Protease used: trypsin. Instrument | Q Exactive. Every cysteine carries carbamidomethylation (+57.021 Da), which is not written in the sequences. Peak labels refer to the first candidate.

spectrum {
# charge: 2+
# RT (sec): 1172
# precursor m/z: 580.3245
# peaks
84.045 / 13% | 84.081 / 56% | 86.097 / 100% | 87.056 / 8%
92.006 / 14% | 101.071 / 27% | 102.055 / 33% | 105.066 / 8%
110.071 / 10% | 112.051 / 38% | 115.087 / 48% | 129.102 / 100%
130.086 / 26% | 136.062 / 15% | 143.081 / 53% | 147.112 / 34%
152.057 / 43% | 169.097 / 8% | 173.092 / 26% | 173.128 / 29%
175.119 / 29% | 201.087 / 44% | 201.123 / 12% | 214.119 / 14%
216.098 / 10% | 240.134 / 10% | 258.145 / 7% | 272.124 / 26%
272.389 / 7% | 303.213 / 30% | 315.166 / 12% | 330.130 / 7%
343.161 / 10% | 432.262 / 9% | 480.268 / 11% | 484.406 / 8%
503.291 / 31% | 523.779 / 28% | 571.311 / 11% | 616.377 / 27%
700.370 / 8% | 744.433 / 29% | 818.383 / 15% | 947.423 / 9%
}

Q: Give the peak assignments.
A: 175.119: y1, 303.213: y2, 432.262: y3, 503.291: y4, 616.377: y5, 744.433: y6, 480.268: y8(2+), 523.779: y9(2+), 201.123: b2, 173.128: a2, 571.311: precursor-18(2+), 84.045: imm. E-18, 84.081: imm. K-17, 86.097: imm. L/I, 101.071: imm. Q, 102.055: imm. E

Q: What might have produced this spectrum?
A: LSSQQLAEKR
How sure: 99%
Competing matches: n/a

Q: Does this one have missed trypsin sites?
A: 1 in total, after K9.

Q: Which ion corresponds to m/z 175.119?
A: Ion: y1. m/z: 175.119. Corresponds to the last residue (R), charge 1+.

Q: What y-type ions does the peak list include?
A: y1, y2, y3, y4, y5, y6, y8 and y9.

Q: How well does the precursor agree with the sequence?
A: m/z calculated: 580.3251. Resulting error: -1.1 ppm.